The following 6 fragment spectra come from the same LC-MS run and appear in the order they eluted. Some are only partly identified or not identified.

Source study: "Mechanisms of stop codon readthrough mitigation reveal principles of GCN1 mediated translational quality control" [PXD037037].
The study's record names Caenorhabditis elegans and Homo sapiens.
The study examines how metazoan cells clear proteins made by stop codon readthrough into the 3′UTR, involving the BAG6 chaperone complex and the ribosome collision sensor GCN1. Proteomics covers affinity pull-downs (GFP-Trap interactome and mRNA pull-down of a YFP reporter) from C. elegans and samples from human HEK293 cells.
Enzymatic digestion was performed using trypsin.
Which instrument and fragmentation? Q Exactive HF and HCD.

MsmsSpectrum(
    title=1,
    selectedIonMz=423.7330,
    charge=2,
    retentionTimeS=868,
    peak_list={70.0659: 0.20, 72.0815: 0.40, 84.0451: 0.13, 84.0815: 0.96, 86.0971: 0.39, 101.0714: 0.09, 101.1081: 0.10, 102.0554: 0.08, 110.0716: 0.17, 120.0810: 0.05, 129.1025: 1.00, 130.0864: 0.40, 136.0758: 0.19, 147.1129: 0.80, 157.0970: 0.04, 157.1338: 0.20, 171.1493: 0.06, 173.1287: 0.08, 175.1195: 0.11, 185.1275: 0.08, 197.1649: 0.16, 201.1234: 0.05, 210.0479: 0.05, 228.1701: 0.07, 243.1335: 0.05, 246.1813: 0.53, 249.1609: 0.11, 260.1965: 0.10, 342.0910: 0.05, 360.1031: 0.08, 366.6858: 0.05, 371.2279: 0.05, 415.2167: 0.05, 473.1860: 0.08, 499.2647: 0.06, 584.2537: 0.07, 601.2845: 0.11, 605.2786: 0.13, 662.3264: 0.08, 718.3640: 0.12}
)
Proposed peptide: KIEDDVK (low); else KLEDDVK (low)
Peak assignments, taking the likeliest candidate: [(72.0815, "imm V"), (84.0451, "imm E-H2O"), (84.0815, "imm K-NH3"), (86.0971, "imm L/I"), (101.1081, "a1"), (102.0554, "imm E"), (129.1025, "y1-H2O"), (130.0864, "y1-NH3"), (147.1129, "y1"), (228.1701, "y2-H2O"), (243.1335, "int IE"), (246.1813, "y2"), (342.0910, "int EDD-H2O"), (360.1031, "int EDD"), (371.2279, "b3"), (415.2167, "parent-NH3++"), (473.1860, "int IEDD"), (584.2537, "b5-NH3"), (601.2845, "b5"), (605.2786, "y5"), (718.3640, "y6")]

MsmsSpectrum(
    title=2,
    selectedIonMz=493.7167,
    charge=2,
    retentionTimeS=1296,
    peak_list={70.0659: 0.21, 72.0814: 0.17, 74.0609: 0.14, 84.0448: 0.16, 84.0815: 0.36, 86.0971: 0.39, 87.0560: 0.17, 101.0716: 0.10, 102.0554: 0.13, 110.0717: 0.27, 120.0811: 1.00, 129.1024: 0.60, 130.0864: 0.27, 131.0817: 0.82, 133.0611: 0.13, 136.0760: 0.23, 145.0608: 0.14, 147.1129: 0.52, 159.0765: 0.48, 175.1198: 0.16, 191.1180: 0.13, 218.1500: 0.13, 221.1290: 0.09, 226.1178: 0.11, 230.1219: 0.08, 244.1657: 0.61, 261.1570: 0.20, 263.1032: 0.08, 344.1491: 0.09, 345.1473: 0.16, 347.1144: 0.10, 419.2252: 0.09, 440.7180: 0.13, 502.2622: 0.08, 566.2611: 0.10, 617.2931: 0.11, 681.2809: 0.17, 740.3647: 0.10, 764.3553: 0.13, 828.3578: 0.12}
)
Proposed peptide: SAFDM[Oxidation]SANK (very high)
Peak assignments: [(84.0815, "imm K-NH3"), (87.0560, "imm N"), (120.0811, "imm F"), (129.1024, "y1-H2O"), (130.0864, "y1-NH3"), (131.0817, "a2"), (147.1129, "y1"), (159.0765, "b2"), (261.1570, "y2"), (263.1032, "int FD"), (419.2252, "y4"), (502.2622, "y5-CH4SO"), (566.2611, "y5"), (617.2931, "y6-CH4SO"), (681.2809, "y6"), (764.3553, "y7-CH4SO"), (828.3578, "y7")]

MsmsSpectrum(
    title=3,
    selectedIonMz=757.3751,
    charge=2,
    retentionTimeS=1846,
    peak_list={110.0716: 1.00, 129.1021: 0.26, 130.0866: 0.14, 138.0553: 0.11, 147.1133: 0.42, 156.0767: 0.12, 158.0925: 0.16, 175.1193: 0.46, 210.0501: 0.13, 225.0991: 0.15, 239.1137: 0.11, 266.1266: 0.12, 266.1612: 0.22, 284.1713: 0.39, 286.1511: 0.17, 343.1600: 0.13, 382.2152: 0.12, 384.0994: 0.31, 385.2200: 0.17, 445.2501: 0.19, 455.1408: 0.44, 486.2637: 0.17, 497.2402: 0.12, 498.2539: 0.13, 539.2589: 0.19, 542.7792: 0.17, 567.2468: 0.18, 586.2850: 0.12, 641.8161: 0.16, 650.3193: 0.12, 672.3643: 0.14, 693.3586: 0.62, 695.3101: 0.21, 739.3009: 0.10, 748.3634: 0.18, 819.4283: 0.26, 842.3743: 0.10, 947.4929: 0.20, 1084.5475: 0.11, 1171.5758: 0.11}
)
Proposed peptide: VDQSHQFSVTTHK (very high)
Peak assignments: [(110.0716, "imm H"), (129.1021, "y1-H2O"), (130.0866, "y1-NH3"), (147.1133, "y1"), (225.0991, "int SH"), (239.1137, "int TH"), (266.1612, "y2-H2O"), (284.1713, "y2"), (343.1600, "b3"), (385.2200, "y3"), (486.2637, "y4"), (542.7792, "y9++"), (567.2468, "b5"), (586.2850, "y10++"), (641.8161, "y11-NH3++"), (650.3193, "y11++"), (672.3643, "y6"), (695.3101, "b6"), (748.3634, "parent-H2O++"), (819.4283, "y7"), (842.3743, "b7"), (947.4929, "y8"), (1084.5475, "y9"), (1171.5758, "y10")]

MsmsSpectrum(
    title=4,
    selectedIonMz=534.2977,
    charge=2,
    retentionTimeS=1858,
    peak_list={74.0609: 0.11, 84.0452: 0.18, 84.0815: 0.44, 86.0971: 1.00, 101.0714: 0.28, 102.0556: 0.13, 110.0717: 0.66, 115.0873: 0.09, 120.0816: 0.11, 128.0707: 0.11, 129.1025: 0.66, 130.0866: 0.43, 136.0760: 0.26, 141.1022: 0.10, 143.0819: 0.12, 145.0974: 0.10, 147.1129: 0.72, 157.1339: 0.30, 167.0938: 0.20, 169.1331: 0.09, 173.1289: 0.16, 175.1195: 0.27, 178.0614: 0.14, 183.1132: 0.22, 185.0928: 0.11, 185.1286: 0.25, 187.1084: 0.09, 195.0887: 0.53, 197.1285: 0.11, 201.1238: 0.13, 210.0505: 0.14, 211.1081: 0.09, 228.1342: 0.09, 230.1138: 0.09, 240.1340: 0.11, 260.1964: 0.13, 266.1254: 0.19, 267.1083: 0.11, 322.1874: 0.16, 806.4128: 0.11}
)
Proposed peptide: ALELAHTNAK (low)
Peak assignments: [(74.0609, "imm T"), (84.0452, "imm E-H2O"), (84.0815, "imm K-NH3"), (86.0971, "imm L/I"), (102.0556, "imm E"), (110.0717, "imm H"), (129.1025, "y1-H2O"), (130.0866, "y1-NH3"), (147.1129, "y1"), (157.1339, "a2"), (185.1286, "b2"), (201.1238, "y2-NH3"), (322.1874, "int LAH")]

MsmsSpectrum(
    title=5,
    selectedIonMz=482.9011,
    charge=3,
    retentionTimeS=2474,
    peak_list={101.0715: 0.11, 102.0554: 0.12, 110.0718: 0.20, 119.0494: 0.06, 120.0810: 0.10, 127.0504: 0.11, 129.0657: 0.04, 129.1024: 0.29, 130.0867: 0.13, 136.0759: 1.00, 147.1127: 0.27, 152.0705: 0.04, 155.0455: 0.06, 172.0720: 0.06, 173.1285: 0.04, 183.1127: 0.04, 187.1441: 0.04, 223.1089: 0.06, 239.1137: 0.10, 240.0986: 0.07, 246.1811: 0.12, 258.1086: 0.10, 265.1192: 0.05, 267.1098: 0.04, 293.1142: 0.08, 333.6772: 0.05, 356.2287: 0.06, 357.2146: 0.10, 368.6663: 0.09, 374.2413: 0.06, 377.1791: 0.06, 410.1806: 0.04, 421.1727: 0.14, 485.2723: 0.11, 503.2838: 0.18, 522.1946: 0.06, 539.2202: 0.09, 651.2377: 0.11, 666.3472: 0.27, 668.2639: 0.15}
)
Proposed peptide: GNTHEEIYEQVK (very high)
Peak assignments: [(101.0715, "imm Q"), (102.0554, "imm E"), (110.0718, "imm H"), (129.1024, "y1-H2O"), (130.0867, "y1-NH3"), (136.0759, "imm Y"), (147.1127, "y1"), (155.0455, "b2-NH3"), (172.0720, "b2"), (239.1137, "int TH"), (240.0986, "int EQ-H2O"), (246.1811, "y2"), (258.1086, "int EQ"), (265.1192, "int YE-CO"), (267.1098, "int HE"), (293.1142, "int YE"), (333.6772, "y5++"), (356.2287, "y3-H2O"), (357.2146, "y3-NH3"), (374.2413, "y3"), (410.1806, "b4"), (421.1727, "int YEQ"), (485.2723, "y4-H2O"), (503.2838, "y4"), (522.1946, "b5-NH3"), (539.2202, "b5"), (651.2377, "b6-NH3"), (666.3472, "y5"), (668.2639, "b6")]

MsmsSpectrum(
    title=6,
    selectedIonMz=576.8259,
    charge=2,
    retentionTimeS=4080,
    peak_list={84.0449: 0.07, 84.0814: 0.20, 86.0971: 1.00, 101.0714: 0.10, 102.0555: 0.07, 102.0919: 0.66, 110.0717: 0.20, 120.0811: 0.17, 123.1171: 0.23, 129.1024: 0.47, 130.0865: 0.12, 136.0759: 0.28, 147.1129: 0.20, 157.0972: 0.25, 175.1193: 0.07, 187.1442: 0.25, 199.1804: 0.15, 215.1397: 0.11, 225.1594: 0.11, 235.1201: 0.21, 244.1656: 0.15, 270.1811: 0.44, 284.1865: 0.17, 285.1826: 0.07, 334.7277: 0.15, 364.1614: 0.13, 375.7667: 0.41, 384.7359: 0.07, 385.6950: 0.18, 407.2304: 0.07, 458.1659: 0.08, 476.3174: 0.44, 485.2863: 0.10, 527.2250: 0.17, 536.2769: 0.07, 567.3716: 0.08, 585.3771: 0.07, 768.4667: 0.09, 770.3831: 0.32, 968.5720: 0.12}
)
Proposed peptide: GVLLPHEYPK (very high)
Peak assignments: [(84.0449, "imm E-H2O"), (84.0814, "imm K-NH3"), (86.0971, "imm L/I"), (102.0555, "imm E"), (110.0717, "imm H"), (129.1024, "a2"), (130.0865, "y1-NH3"), (136.0759, "imm Y"), (147.1129, "y1"), (157.0972, "b2"), (235.1201, "int PH"), (244.1656, "y2"), (270.1811, "b3"), (364.1614, "int PHE"), (385.6950, "y6++"), (407.2304, "y3"), (527.2250, "int PHEY"), (536.2769, "y4"), (770.3831, "y6")]